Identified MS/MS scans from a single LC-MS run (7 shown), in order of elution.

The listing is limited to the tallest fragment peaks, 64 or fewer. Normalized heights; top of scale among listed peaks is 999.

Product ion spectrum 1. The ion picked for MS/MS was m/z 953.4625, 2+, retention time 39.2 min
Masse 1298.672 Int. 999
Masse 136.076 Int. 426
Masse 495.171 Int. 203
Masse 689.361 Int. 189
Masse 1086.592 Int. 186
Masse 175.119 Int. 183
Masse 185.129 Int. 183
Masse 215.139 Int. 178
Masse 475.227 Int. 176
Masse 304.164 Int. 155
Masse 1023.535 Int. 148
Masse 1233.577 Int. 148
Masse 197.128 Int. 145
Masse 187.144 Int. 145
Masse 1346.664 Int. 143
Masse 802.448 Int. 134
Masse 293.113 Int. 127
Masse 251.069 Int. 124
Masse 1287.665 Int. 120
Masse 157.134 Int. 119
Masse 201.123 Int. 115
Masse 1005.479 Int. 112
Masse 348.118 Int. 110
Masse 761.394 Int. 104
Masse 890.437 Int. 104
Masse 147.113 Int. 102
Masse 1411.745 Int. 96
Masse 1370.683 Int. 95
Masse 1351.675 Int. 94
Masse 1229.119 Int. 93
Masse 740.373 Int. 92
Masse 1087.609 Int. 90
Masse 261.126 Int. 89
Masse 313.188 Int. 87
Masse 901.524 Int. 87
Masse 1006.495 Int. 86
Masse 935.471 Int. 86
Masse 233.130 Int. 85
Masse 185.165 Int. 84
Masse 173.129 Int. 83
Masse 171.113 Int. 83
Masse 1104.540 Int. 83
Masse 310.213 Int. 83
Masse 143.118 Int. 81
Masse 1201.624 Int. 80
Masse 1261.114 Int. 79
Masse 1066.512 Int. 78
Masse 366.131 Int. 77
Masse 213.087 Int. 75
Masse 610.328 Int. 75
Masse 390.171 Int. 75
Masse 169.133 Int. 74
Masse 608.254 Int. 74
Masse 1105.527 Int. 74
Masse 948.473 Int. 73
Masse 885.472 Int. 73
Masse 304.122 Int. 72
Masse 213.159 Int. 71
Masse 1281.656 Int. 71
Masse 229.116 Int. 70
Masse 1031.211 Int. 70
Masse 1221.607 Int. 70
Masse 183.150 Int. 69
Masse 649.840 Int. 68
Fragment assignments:
175.119 → y1
304.164 → y2
761.394 → y6
890.437 → y7
1104.540 → y9
1233.577 → y10
1346.664 → y11
185.129 → b2
157.134 → a2
Match: IADCGVIEVDEPFNVER at M+1 (confidence 90%)
Source protein: Peptidyl-prolyl cis-trans isomerase (PMEA_00011024, A0AAU9VSF6); Observed mass: 1904.910 Da (M+1 peak)

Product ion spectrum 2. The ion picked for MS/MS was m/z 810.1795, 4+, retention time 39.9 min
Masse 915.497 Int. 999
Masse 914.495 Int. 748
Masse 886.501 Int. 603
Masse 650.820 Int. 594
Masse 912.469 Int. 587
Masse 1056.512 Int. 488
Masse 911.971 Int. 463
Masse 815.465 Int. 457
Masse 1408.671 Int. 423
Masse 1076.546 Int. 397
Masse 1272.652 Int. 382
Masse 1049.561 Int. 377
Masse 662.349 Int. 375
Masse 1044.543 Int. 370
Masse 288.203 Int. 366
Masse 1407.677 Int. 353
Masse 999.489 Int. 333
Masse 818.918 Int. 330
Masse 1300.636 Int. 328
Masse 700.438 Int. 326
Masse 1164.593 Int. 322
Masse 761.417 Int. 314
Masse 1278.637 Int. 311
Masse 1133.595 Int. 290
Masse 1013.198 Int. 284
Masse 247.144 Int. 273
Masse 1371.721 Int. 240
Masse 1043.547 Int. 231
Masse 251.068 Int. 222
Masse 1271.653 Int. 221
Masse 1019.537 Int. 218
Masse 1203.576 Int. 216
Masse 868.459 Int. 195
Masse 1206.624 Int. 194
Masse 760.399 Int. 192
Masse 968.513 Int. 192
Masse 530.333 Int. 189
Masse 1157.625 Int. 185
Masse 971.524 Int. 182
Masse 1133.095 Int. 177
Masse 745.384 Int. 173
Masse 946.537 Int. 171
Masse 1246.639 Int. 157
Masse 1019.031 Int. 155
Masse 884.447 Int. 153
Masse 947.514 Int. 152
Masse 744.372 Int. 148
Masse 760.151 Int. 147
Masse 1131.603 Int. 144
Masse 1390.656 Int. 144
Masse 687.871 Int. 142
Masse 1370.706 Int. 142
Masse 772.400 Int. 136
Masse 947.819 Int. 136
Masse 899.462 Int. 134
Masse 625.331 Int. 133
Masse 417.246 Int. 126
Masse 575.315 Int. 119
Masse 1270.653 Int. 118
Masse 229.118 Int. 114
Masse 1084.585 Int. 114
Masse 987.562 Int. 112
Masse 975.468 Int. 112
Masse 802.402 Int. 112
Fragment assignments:
288.203 → y2
417.246 → y3
575.315 → y5
662.349 → y6
761.417 → y7
946.537 → y9
1131.603 → y11
1246.639 → y12
687.871 → y13++
745.384 → y14++
818.918 → y15++
868.459 → y16++
911.971 → y17++
968.513 → y18++
1019.031 → y19++
1076.546 → y20++
1133.095 → y21++
1206.624 → y22++
1270.653 → y23++
971.524 → b9
1044.543 → b19-NH3++
625.331 → internal-PVTAQQ
912.469 → y17++ M+1
1019.537 → y19++ M+1
1133.595 → y21++ M+1
Match: AKPVTAQQFIDTLSVFDKDNAGKVSSAELR at M+2 (confidence 98%)
Matched intensity: 35%; Source protein: EF-hand domain-containing protein (pdam_00015539, A0A3M6UFQ5); Observed mass: 3236.689 Da (M+2 peak)

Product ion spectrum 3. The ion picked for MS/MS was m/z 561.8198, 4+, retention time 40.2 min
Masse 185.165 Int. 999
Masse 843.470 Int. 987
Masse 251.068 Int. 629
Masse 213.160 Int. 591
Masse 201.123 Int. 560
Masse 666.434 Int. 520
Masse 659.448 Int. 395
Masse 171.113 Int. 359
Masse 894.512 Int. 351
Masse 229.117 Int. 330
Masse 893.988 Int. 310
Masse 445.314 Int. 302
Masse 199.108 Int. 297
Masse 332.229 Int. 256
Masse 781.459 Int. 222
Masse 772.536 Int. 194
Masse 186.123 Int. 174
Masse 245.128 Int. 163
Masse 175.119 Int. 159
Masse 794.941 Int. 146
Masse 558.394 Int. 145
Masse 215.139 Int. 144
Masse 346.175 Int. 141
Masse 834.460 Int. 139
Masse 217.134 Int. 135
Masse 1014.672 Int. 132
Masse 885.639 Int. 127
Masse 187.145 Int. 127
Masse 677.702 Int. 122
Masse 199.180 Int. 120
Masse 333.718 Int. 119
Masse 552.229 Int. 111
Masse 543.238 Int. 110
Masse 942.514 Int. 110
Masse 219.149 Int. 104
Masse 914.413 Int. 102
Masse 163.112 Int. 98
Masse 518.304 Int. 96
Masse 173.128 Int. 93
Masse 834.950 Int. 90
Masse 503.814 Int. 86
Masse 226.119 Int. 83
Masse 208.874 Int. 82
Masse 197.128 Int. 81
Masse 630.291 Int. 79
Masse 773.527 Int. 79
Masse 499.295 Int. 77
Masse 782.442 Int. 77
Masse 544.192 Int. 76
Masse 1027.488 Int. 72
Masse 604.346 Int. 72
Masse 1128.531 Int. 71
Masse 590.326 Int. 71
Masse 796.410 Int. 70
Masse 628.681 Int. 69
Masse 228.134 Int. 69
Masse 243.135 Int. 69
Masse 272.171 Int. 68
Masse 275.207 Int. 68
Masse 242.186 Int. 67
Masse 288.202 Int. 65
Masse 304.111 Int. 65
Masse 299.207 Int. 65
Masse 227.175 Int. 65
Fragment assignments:
275.207 → y2
332.229 → y3
445.314 → y4
558.394 → y5
659.448 → y6
772.536 → y7
1014.672 → y9
794.941 → y14++
843.470 → y15++
893.988 → y16++
942.514 → y17++
628.681 → y17+++
677.702 → y18+++
213.160 → b2
834.460 → y15-H2O++
834.950 → y15-NH3++
185.165 → a2
171.113 → internal-IG
186.123 → internal-GK
187.145 → internal-IT-CO
197.128 → internal-IT-H2O
199.108 → internal-PT
199.180 → internal-LI-CO
215.139 → internal-IT
217.134 → internal-FP-CO
227.175 → internal-LI
243.135 → internal-EL
245.128 → internal-FP
299.207 → internal-IGK
346.175 → internal-FPT
544.192 → internal-PSDED
Match: IVFPTPSDEDKELITIIGKK at M+1 (confidence 99%)
Matched intensity: 59%; Source protein: K Homology domain-containing protein (PMEA_00017153, A0AAU9VSH4); Observed mass: 2243.250 Da (M+1 peak)

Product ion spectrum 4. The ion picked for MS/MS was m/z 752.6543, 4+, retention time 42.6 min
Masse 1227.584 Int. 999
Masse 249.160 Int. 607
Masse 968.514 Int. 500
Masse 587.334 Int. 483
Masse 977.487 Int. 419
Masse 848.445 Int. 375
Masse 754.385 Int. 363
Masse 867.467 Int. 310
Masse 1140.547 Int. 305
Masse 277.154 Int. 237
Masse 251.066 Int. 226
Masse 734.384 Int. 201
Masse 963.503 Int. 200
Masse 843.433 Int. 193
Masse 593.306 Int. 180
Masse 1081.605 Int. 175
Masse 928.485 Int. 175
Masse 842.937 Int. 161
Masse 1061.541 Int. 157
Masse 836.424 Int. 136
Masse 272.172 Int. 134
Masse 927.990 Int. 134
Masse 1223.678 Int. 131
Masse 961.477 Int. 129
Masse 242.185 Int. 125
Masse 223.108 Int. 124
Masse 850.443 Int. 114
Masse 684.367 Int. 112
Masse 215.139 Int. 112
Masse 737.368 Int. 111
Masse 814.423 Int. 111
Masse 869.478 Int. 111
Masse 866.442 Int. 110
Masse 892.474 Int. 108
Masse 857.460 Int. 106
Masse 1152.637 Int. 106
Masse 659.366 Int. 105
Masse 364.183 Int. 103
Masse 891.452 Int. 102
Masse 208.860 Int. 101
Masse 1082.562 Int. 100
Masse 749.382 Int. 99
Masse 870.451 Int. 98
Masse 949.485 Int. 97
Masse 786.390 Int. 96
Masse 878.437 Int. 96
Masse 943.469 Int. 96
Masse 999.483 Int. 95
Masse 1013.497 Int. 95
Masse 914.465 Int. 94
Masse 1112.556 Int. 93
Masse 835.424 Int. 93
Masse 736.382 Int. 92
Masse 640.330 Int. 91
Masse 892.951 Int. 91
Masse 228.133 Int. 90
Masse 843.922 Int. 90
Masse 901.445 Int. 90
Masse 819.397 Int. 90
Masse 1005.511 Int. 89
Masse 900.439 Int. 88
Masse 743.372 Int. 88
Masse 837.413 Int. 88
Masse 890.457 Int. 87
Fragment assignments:
640.330 → y5
754.385 → y6
867.467 → y7
968.514 → y8
1081.605 → y9
1152.637 → y10
1223.678 → y11
835.424 → y22+++
242.185 → b2
866.442 → b8
1013.497 → b9
1112.556 → b10
1227.584 → b11
786.390 → b14++
842.937 → b15++
892.474 → b16++
927.990 → b17++
963.503 → b18++
736.382 → y6-H2O
737.368 → y6-NH3
850.443 → y7-NH3
848.445 → b8-H2O
215.139 → internal-LT
228.133 → internal-LN
843.433 → b15++ M+1
928.485 → b17++ M+1
Match: LKGFGYAEFVDKESLVAALTLNNEHLK at M+1 (confidence 99%)
Matched intensity: 47%; Source protein: RRM domain-containing protein (pdam_00021476, A0A3M6TCV5); Observed mass: 3006.588 Da (M+1 peak)

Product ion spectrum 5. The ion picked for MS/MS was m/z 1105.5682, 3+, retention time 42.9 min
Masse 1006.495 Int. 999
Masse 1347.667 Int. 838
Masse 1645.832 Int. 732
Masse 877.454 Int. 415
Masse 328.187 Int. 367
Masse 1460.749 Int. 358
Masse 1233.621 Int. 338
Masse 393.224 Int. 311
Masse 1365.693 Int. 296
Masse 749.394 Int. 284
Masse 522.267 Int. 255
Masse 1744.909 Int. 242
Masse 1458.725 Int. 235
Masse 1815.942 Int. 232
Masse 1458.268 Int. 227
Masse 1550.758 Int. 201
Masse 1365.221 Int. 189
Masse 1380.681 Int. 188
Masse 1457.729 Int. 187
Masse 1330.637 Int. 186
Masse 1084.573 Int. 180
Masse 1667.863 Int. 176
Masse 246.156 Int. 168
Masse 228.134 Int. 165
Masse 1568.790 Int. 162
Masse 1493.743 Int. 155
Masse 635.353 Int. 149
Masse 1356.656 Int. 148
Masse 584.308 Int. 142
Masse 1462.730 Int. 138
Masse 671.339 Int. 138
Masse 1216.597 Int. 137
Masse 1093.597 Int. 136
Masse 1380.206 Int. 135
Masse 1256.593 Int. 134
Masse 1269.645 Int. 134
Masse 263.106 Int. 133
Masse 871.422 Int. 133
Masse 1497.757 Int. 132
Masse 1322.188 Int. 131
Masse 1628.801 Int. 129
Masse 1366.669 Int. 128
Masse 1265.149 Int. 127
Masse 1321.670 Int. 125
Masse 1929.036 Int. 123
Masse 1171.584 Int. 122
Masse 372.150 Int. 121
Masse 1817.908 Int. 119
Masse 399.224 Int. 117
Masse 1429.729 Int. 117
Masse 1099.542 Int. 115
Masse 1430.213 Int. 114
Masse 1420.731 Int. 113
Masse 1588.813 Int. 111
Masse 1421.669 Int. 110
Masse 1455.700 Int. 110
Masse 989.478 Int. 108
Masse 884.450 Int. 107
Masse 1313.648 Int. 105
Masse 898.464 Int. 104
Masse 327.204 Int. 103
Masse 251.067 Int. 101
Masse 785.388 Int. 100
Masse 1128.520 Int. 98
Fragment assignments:
246.156 → y2
393.224 → y3
522.267 → y4
635.353 → y5
749.394 → y6
877.454 → y7
1006.495 → y8
1233.621 → y10
1347.667 → y11
1460.749 → y12
1588.813 → y13
1645.832 → y14
1744.909 → y15
1815.942 → y16
1929.036 → y17
1265.149 → y22++
1321.670 → y23++
1457.729 → y26++
1550.758 → y28++
328.187 → b3
399.224 → b4
584.308 → b6
671.339 → b7
898.464 → b9
1128.520 → b11
1256.593 → b12
1497.757 → b14
1568.790 → b15
1667.863 → b16
989.478 → y8-NH3
1216.597 → y10-NH3
1330.637 → y11-NH3
1628.801 → y14-NH3
1084.573 → y19-NH3++
1420.731 → y25-NH3++
1366.669 → b13-H2O
228.134 → internal-LN
372.150 → internal-EQN
Match: LVDAGQSLNDDQKLAVGQLNQVEQNLEFAR at M+2 (confidence 99%)
Matched intensity: 71%; Observed mass: 3313.683 Da (M+2 peak)

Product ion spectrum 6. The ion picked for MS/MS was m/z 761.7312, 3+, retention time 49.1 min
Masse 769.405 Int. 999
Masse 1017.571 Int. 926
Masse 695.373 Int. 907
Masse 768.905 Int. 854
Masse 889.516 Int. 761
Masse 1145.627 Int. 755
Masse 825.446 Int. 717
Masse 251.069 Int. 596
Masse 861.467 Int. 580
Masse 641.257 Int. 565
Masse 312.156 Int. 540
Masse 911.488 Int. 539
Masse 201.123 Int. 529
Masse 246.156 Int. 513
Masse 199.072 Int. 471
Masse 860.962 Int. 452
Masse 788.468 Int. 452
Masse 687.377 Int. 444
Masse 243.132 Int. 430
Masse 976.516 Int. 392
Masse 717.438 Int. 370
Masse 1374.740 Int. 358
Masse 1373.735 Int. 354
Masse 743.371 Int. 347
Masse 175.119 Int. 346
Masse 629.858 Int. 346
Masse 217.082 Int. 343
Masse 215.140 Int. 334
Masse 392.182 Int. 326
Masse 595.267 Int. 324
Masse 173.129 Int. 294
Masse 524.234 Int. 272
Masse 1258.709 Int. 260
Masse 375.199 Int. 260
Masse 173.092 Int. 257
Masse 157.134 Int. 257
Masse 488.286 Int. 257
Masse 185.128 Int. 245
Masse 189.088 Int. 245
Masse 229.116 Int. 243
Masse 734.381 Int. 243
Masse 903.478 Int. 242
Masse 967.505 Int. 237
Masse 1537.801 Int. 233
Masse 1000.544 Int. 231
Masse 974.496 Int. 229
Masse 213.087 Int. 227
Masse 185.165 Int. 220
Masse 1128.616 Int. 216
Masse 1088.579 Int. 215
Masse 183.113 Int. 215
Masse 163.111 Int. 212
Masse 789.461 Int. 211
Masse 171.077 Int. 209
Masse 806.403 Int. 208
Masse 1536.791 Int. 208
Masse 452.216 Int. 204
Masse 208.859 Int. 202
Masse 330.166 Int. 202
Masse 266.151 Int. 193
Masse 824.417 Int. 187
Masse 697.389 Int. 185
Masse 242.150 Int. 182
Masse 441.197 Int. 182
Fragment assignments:
175.119 → y1
246.156 → y2
375.199 → y3
488.286 → y4
788.468 → y7
889.516 → y8
1017.571 → y9
1145.627 → y10
1258.709 → y11
629.858 → y11++
1373.735 → y12
687.377 → y12++
1536.791 → y13
768.905 → y13++
825.446 → y14++
860.962 → y15++
911.488 → y16++
217.082 → b2
330.166 → b3
1000.544 → y9-NH3
967.505 → y17-NH3++
199.072 → b2-H2O
312.156 → b3-H2O
441.197 → b4-H2O
189.088 → a2
157.134 → internal-AL-CO
173.092 → internal-TA
173.129 → internal-SL-CO
183.113 → internal-SL-H2O
185.128 → internal-AL
201.123 → internal-SL
215.140 → internal-LE-CO
229.116 → internal-DL
242.150 → internal-LQ
243.132 → internal-LE
392.182 → internal-LYD
769.405 → y13++ M+1
861.467 → y15++ M+1
1374.740 → y12 M+1
1537.801 → y13 M+1
Match: ESLETALYDLQQTATKLEAR at M+3 (confidence 99%)
Matched intensity: 70%; Source protein: Rootletin-like coiled-coil domain-containing protein (pdam_00009995, A0A3M6V0K0); Observed mass: 2282.172 Da (M+3 peak)

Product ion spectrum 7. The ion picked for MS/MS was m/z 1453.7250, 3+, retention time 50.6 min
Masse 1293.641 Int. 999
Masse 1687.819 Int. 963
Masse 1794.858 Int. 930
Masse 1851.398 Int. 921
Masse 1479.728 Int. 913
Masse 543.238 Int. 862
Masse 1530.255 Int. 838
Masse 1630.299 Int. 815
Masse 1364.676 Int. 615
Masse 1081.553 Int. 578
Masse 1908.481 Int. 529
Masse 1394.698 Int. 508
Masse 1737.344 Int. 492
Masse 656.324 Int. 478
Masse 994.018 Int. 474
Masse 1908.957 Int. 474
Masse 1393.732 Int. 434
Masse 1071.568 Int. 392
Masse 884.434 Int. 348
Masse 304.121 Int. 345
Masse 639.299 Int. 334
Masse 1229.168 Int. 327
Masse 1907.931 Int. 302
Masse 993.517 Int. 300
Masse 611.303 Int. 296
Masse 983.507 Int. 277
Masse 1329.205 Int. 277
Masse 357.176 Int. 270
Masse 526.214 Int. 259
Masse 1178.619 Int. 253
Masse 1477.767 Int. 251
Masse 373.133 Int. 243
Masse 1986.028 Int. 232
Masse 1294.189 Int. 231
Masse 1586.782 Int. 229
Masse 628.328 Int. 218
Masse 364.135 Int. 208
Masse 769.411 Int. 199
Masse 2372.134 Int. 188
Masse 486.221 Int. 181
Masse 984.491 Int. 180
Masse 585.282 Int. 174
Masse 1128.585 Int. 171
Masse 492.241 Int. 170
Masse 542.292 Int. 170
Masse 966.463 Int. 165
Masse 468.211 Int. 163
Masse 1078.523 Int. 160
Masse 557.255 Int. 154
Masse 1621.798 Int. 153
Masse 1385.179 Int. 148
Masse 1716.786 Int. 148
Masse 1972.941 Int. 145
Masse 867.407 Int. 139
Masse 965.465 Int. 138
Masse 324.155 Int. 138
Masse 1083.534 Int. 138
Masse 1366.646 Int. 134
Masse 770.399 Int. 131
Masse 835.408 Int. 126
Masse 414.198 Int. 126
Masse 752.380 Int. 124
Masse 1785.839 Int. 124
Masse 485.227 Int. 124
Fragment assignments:
492.241 → y4
835.408 → y7
1081.553 → y9
1293.641 → y11
1364.676 → y12
1477.767 → y13
1986.028 → y18
993.517 → y18++
1071.568 → y19++
1178.619 → y21++
1229.168 → y22++
1329.205 → y24++
1393.732 → y25++
1479.728 → y27++
1530.255 → y28++
1586.782 → y29++
1630.299 → y30++
1687.819 → y31++
1737.344 → y32++
1794.858 → y33++
1851.398 → y34++
1907.931 → y35++
414.198 → b4
543.238 → b5
656.324 → b6
769.411 → b7
884.434 → b8
983.507 → b9
2372.134 → b22
965.465 → y8-NH3
984.491 → y18-H2O++
1385.179 → y25-NH3++
1621.798 → y30-NH3++
526.214 → b5-NH3
639.299 → b6-NH3
752.380 → b7-NH3
867.407 → b8-NH3
966.463 → b9-NH3
628.328 → a6
357.176 → internal-NEI
373.133 → internal-ENE
486.221 → internal-ENEI
994.018 → y18++ M+1
Match: AVENEILDVDSLTGDEAETTLRPPSNLIAPDVFTLEESTR at M+2 (confidence 99%)
Matched intensity: 78%; Observed mass: 4358.153 Da (M+2 peak)

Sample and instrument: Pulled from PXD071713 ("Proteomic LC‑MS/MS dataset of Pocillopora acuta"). Sample organism: Pocillopora acuta. Sample details: material: whole larvae (pool of 10); time: planula larva. Digestion was done with trypsin. Fragmentation was carried out by HCD, with Q Exactive HF as the instrument.